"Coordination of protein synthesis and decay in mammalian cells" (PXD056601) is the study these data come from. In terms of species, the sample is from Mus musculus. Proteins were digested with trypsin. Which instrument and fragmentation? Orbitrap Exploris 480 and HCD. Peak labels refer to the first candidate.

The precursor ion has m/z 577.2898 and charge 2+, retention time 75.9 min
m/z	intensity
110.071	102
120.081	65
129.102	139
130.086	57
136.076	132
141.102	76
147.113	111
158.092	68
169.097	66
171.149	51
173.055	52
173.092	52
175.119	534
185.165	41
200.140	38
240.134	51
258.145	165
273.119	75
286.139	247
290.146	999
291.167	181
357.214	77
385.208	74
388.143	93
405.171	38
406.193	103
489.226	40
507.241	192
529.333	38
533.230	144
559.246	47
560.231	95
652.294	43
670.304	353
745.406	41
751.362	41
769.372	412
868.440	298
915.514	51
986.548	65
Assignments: [(129.102, "y1-H2O"), (130.086, "y1-NH3"), (136.076, "immonium Y"), (147.113, "y1"), (173.055, "b2"), (258.145, "a3"), (286.139, "b3"), (291.167, "y3"), (357.214, "a4"), (385.208, "b4"), (406.193, "y4"), (489.226, "y5-H2O"), (507.241, "y5"), (652.294, "y6-H2O"), (670.304, "y6"), (751.362, "y7-H2O"), (769.372, "y7"), (868.440, "y8")]
Hits:
1) N(+0.98)GIVVYTDGSK (prob. 98%)
Formula: C50H80N12O19; Measured neutral mass: 1152.565 Da; Order taken from the database: N1-G2, G9-S10